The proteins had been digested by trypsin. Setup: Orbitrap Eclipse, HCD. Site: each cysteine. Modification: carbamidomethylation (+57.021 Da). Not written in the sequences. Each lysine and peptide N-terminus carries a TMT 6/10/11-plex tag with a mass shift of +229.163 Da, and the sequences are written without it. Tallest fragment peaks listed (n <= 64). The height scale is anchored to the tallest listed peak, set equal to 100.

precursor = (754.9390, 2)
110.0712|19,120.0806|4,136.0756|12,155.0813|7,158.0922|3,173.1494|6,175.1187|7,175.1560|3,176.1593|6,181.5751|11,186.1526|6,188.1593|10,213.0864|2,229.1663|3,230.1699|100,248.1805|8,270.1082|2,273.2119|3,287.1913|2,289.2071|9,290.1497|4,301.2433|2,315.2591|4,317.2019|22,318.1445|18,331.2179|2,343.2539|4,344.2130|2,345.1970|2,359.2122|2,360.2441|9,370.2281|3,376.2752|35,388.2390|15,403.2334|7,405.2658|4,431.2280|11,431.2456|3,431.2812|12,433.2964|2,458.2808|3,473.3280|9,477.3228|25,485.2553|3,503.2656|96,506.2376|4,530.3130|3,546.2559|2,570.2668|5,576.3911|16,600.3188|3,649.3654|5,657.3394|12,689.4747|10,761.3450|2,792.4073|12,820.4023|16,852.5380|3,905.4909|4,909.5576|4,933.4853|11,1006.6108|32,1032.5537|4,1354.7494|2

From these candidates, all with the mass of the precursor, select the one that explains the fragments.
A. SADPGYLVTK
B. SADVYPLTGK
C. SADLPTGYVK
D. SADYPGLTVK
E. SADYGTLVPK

A, sequence SADPGYLVTK.

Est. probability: 99%
Fragment assignments:
376.2752: y1 +K
477.3228: y2 +T
576.3911: y3 +V
689.4747: y4 +L
852.5380: y5 +Y
909.5576: y6 +G
1006.6108: y7 +P
317.2019: b1 +S
388.2390: b2 +A
503.2656: b3 +D
600.3188: b4 +P
657.3394: b5 +G
820.4023: b6 +Y
933.4853: b7 +L
1032.5537: b8 +V
370.2281: b2-H2O
485.2553: b3-H2O
289.2071: a1
360.2441: a2
792.4073: a6
905.4909: a7
155.0813: PG internal
213.0864: DP internal
270.1082: DPG internal
318.1445: PGY internal
431.2280: PGYL internal
136.0756: imm(Y)
230.1699: intact tag